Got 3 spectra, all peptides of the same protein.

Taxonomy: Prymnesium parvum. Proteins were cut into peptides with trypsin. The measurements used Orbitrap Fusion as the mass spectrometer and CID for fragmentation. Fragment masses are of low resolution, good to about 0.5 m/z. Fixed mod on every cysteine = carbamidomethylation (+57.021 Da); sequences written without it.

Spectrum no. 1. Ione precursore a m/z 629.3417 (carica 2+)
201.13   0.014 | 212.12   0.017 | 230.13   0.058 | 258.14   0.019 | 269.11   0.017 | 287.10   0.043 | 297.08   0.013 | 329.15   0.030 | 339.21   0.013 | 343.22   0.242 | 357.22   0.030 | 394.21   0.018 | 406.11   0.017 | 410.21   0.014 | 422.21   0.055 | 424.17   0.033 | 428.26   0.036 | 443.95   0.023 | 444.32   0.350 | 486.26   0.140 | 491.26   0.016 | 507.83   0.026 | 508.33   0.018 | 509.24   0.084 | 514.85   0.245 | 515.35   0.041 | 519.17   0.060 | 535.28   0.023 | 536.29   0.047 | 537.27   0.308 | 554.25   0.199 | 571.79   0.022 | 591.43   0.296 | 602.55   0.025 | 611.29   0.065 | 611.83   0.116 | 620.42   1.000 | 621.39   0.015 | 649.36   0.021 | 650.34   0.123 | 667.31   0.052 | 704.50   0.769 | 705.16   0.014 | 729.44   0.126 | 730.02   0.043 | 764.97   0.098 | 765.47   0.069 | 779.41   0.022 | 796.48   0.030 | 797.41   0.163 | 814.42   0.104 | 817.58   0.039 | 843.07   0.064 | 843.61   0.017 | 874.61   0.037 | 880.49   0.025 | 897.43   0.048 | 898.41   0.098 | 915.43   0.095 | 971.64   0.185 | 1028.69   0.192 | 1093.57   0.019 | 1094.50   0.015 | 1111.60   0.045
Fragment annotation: 212.12 b2-H2O; 230.13 b2; 269.11 b3-H2O; 287.10 b3; 343.22 y3; 424.17 b5-NH3; 444.32 y4; 486.26 y9++; 514.85 y10++; 536.29 b6-H2O; 537.27 b6-NH3; 554.25 b6; 571.79 y11++; 591.43 y5; 620.42 precursor-H2O++; 649.36 b7-H2O; 650.34 b7-NH3; 667.31 b7; 704.50 y6; 796.48 b8-H2O; 797.41 b8-NH3; 814.42 b8; 817.58 y7; 874.61 y8; 897.43 b9-H2O; 898.41 b9-NH3; 915.43 b9; 971.64 y9; 1028.69 y10; 1093.57 b11-H2O; 1111.60 b11
Putative peptide: DNGPGILFTPVK
Chance of being right: 99%
Close rivals: -

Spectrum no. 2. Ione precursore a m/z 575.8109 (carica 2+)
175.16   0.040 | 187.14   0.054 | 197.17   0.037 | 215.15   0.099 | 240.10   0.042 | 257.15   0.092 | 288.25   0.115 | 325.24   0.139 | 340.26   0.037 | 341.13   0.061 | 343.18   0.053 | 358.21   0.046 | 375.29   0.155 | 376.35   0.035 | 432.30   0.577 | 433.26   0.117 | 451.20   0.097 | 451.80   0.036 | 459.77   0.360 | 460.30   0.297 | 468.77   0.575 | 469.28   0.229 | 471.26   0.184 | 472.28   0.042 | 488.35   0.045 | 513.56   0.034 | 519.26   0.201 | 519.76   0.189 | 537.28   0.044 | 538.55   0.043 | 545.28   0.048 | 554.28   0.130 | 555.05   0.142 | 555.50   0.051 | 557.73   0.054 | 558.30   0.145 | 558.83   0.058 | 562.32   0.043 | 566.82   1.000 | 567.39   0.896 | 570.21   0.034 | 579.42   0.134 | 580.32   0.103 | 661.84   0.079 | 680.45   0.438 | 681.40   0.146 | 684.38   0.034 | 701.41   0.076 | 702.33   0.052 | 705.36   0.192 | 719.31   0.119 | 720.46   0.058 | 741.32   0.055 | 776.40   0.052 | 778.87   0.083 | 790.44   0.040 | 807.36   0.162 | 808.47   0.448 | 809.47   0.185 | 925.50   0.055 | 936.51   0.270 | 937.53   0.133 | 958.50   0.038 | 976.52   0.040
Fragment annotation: 175.16 y1; 187.14 a2; 197.17 b2-H2O; 215.15 b2; 288.25 y2; 325.24 b3-H2O; 343.18 b3; 358.21 y3-NH3; 375.29 y3; 376.35 y3 isotope; 432.30 y4; 433.26 y4 isotope; 459.77 y8-H2O++; 468.77 y8++; 471.26 b4; 472.28 b4 isotope; 519.26 y9++; 554.28 b5-H2O; 562.32 y5-NH3; 566.82 precursor-H2O++; 579.42 y5; 680.45 y6; 681.40 y6 isotope; 701.41 b6-H2O; 719.31 b6; 720.46 b6 isotope; 776.40 b7; 790.44 y7-H2O; 808.47 y7; 809.47 y7 isotope; 936.51 y8; 937.53 y8 isotope; 958.50 b9-H2O; 976.52 b9
Putative peptide: LTQQTFGSLR
Chance of being right: 99%
Close rivals: -

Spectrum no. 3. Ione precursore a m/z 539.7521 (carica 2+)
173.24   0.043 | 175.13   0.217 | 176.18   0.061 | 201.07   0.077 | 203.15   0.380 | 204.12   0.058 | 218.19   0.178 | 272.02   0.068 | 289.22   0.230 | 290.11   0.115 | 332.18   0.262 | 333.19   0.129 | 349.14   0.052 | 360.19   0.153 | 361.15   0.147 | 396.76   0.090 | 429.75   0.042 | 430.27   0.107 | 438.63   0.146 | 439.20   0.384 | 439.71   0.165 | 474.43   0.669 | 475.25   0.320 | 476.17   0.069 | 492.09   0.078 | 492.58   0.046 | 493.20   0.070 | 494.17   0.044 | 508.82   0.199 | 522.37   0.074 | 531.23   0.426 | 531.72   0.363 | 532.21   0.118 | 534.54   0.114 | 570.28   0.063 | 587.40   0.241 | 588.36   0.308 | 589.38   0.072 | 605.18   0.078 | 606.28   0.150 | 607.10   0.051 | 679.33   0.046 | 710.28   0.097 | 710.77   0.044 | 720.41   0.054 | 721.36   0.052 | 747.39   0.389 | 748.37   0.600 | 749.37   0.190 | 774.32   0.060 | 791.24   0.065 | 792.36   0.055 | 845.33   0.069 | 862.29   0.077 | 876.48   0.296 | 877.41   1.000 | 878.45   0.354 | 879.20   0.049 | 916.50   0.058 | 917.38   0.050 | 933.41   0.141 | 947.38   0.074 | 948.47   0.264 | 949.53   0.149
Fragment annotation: 175.13 a2; 201.07 y2-NH3; 203.15 b2; 218.19 y2; 289.22 y3; 332.18 b3; 360.19 y4; 439.20 y8++; 474.43 y5 or y9++; 492.09 b4; 531.72 precursor-NH3++; 570.28 y6-NH3; 587.40 y6; 605.18 b5; 747.39 y7; 876.48 y8
Putative peptide: MAECLNAAAK
Chance of being right: 99%
Close rivals: -

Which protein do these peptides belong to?
Transketolase-like pyrimidine-binding domain-containing protein (AB1Y20_007829, A0AB34ISY3).

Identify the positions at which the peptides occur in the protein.
MAECLNAAAK (253-262), LTQQTFGSLR (506-515), DNGPGILFTPVK (628-639).

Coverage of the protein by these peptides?
They cover 32 of 799 residues (4%).